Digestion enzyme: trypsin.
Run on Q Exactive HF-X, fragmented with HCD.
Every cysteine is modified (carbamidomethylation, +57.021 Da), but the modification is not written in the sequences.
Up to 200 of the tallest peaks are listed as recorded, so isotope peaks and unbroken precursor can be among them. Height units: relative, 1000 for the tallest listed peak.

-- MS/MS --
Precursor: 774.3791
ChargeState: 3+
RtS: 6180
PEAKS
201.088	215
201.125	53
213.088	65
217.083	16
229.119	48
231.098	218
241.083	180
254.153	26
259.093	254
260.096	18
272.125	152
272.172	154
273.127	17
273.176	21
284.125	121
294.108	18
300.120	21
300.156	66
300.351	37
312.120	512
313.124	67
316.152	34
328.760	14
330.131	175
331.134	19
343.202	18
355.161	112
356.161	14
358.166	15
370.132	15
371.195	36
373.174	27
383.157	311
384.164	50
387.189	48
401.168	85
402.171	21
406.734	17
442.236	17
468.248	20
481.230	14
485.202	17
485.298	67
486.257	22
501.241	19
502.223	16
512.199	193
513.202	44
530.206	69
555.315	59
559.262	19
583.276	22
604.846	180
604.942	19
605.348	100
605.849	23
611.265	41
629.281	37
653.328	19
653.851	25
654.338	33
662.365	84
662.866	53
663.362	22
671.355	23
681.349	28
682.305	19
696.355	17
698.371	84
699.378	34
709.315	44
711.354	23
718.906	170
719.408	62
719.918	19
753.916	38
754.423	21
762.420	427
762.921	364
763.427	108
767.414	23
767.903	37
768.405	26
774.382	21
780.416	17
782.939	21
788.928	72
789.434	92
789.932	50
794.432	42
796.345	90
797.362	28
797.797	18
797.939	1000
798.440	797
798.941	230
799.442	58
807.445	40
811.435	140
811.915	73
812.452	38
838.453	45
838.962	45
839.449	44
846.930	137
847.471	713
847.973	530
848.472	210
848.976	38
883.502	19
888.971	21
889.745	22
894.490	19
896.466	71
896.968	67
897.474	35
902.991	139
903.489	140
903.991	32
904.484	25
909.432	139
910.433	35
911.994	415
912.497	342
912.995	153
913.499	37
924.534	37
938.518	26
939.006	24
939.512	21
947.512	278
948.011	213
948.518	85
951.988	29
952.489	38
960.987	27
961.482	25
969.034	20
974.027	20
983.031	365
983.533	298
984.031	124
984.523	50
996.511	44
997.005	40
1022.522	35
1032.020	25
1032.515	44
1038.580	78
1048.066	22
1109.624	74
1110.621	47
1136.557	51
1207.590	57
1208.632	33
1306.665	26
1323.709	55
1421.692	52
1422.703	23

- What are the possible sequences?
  {"EEAAEVASLDVANIISGS(+79.97)GRPR": 0.98}

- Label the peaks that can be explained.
  201.088 int EA, 201.125 int SL, 229.119 int EV, 231.098 a2+, 241.083 b2-H2O+, 259.093 b2+, 260.096 b2+ 13C, 272.125 int EAA, 272.172 y2+, 273.127 int EAA 13C, 273.176 y2+ 13C, 300.156 int AEV, 312.120 b3-H2O+, 313.124 b3-H2O+ 13C, 316.152 int SLD, 330.131 b3+, 331.134 b3+ 13C, 355.161 y6++, 371.195 int AAEV, 373.174 a4+, 383.157 b4-H2O+, 384.164 b4-H2O+ 13C, 387.189 int EVAS, 401.168 b4+, 402.171 b4+ 13C, 485.298 y4+, 512.199 b5-H2O+, 513.202 b5-H2O+ 13C, 530.206 b5+, 555.315 y11-H3PO4++, 604.846 y12-H3PO4++, 605.348 y12-H3PO4++ 13C, 605.849 y12-H3PO4++ 13C2, 611.265 b6-H2O+, 629.281 b6+, 662.365 y13-H3PO4++, 662.866 y13-H3PO4++ 13C, 663.362 y13-H3PO4++ 13C2, 682.305 b7-H2O+, 698.371 y7-H3PO4+, 699.378 y7-H3PO4+ 13C, 709.315 y6+, 711.354 y13++, 718.906 y14-H3PO4++, 719.408 y14-H3PO4++ 13C, 762.420 y15-H3PO4++, 762.921 y15-H3PO4++ 13C, 763.427 y15-H3PO4++ 13C2, 767.903 y14++, 768.405 y14++ 13C, 774.382 p+++, 796.345 y7+, 797.939 y16-H3PO4++, 798.440 y16-H3PO4++ 13C, 798.941 y16-H3PO4++ 13C2, 799.442 y16-H3PO4++ 13C3, 846.930 y16++, 847.471 y17-H3PO4++, 847.973 y17-H3PO4++ 13C, 848.472 y17-H3PO4++ 13C2, 848.976 y17-H3PO4++ 13C3, 896.466 y17++, 896.968 y17++ 13C, 897.474 y17++ 13C2, 909.432 y8+, 910.433 y8+ 13C, 911.994 y18-H3PO4++, 912.497 y18-H3PO4++ 13C, 912.995 y18-H3PO4++ 13C2, 913.499 y18-H3PO4++ 13C3, 924.534 y9-H3PO4+, 947.512 y19-H3PO4++, 948.011 y19-H3PO4++ 13C, 948.518 y19-H3PO4++ 13C2, 951.988 y18-H2O++, 952.489 y18-H2O++ 13C, 960.987 y18++, 961.482 y18++ 13C, 983.031 y20-H3PO4++, 983.533 y20-H3PO4++ 13C, 984.031 y20-H3PO4++ 13C2, 996.511 y19++, 997.005 y19++ 13C, 1022.522 y9+, 1032.020 y20++, 1032.515 y20++ 13C, 1038.580 y10-H3PO4+, 1109.624 y11-H3PO4+, 1110.621 y11-H3PO4+ 13C, 1136.557 y10+, 1207.590 y11+, 1306.665 y12+, 1323.709 y13-H3PO4+, 1421.692 y13+, 1422.703 y13+ 13C